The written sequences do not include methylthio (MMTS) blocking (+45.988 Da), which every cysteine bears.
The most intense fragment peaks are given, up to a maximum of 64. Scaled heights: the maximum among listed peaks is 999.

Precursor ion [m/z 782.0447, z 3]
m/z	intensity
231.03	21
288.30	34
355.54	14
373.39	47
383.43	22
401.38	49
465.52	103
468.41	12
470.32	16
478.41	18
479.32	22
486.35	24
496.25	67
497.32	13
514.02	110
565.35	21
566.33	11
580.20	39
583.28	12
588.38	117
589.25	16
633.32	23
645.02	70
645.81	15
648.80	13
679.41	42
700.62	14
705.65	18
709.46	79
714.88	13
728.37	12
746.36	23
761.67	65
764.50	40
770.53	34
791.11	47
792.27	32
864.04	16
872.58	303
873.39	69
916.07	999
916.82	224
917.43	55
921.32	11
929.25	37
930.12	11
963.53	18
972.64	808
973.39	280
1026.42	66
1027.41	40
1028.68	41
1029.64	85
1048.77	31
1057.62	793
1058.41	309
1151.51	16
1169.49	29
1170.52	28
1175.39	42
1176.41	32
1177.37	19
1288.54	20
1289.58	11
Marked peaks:
  479.32 y(5)
  580.20 y(6)
  679.41 y(7)
  929.25 y(9)
  465.52 y(9)++
  1026.42 y(10)
  1175.39 y(11)
  588.38 y(11)++
  1288.54 y(12)
  645.02 y(12)++
  709.46 y(13)++
  872.58 y(15)++
  916.07 y(16)++
  972.64 y(17)++
  1057.62 y(19)++
  231.03 b(2)
  1169.49 b(10)
  496.25 b(5)-H2O
  746.36 b(7)-H2O
  514.02 y(10)++ or b(5)
  497.32 b(5)-H2O isotope
  930.12 y(9) isotope
  1027.41 y(10) isotope
  1176.41 y(11) isotope
  1289.58 y(12) isotope
Peptide: TEGLLSYYEICPHLVTSSSAK
How sure: 99%
PTMs: only the fixed ones
Formula: C103H162N24O34S2
Monoisotopic mass: 2343.1127 Da
Precursor error: -0.2 ppm
Backbone bonds with an ion: 12 of 20
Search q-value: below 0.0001
Protein match: Imaginal disc growth factor (BEMITA_LOCUS10150, A0A8K1P8G4)
Residues: 322-342
Observed mass: 2343.112 Da
Order taken from the database: T1-E2, G3-L4, H13-L14, S17-K21

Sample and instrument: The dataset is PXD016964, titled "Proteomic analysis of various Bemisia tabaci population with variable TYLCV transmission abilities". Sample species: Bemisia tabaci. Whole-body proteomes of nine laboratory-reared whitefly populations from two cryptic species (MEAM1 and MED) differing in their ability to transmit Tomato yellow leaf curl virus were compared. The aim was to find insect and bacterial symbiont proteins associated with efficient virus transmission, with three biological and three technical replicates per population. The digestion used trypsin. Note that the instrument was LTQ Orbitrap Velos. Fragment m/z values are accurate only to about 0.5.